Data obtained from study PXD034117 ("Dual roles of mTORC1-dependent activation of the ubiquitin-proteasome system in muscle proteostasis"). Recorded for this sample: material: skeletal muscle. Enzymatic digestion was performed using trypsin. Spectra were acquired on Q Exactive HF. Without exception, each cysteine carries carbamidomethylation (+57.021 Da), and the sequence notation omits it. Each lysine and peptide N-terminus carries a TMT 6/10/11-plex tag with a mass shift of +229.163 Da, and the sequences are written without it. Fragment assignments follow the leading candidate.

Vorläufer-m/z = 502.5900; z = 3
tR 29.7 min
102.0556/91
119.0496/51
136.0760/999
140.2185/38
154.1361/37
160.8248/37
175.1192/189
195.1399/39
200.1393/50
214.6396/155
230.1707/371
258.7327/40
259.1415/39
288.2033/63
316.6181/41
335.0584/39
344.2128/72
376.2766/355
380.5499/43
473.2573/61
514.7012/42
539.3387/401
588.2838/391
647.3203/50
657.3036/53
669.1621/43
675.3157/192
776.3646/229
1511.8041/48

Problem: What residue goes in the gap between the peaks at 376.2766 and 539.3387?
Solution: For a gap of 163.0621, the match is tyrosine (Y), with residue mass 163.0633.

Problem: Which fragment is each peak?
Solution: y1 +K at 376.2766; y2 +Y at 539.3387; b1 +N at 344.2128; b2 +E at 473.2573; b3 +D at 588.2838; b4 +S at 675.3157; b4-H2O at 657.3036; a4 at 647.3203; imm(E) at 102.0556; imm(Y) at 136.0760; intact tag at 230.1707

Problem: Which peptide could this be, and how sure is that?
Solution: NEDSEYYK
Confidence in the match: 0.99
Other possibilities: -

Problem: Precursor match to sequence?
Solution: The calculated m/z is 502.5890, so the error is +2.0 ppm.